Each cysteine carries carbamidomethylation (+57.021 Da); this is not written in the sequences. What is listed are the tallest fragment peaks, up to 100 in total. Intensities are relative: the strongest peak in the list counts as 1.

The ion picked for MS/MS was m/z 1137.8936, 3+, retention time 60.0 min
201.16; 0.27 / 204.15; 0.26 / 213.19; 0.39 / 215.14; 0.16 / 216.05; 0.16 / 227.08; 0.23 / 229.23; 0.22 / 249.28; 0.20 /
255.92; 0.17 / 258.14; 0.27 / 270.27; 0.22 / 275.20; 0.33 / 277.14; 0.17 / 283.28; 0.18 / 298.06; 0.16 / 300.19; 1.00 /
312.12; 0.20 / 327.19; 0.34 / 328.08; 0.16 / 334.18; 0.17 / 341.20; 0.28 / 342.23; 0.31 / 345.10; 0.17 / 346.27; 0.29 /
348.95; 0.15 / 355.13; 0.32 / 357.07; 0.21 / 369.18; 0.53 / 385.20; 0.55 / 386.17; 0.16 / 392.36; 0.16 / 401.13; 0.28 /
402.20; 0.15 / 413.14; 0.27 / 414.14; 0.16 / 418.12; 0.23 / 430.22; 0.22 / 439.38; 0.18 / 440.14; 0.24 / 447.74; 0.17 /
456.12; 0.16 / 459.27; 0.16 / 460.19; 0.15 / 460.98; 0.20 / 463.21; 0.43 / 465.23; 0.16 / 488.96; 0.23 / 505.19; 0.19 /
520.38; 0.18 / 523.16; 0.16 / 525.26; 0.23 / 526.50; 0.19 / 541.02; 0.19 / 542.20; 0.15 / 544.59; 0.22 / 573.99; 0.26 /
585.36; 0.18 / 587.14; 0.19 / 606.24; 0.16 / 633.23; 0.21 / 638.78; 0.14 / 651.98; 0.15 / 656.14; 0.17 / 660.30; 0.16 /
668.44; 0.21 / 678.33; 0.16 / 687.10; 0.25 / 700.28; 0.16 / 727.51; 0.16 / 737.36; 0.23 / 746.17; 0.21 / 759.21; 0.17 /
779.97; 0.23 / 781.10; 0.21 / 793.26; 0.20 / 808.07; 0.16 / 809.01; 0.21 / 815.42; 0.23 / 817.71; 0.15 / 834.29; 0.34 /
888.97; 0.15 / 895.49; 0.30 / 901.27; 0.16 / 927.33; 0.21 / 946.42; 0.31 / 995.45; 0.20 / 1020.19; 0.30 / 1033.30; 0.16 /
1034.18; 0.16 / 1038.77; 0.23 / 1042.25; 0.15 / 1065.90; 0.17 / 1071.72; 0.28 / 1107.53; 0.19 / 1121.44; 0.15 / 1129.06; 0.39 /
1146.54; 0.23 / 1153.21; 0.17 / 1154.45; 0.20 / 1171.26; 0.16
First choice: VVVGLGWDTNKYDGGHDFDLDSSVFLLDAAGK at M+1 - 85%; or anything else - 15%
PTMs: none
Matched intensity: 15%
Cleavages seen: 12 of 31
Observed mass: 3410.659 Da (M+1 peak)
Residues whose order the peaks leave open: L5-G6, W7-T9, N10-K11, Y12-D21, S22-V24, F25-L26, G31-K32
Annotated peaks:
204.15	y2
275.20	y3
346.27	y4
460.98	y5
573.99	y6
834.29	y8
1107.53	y11
1121.44	y21++
298.06	b3
355.13	b4
525.26	b6
927.33	b9
585.36	b11++
946.42	b26+++

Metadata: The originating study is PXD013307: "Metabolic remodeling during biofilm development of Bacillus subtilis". The biological source of the sample is Bacillus subtilis subsp. subtilis NCIB 3610 = ATCC 6051 = DSM 10. The sample: strain: NCIB 3610; material: pellicle biofilm cells; time: 32 h. Proteolytic enzyme: trypsin. These are HCD spectra. Fragment m/z values are accurate only to about 0.5.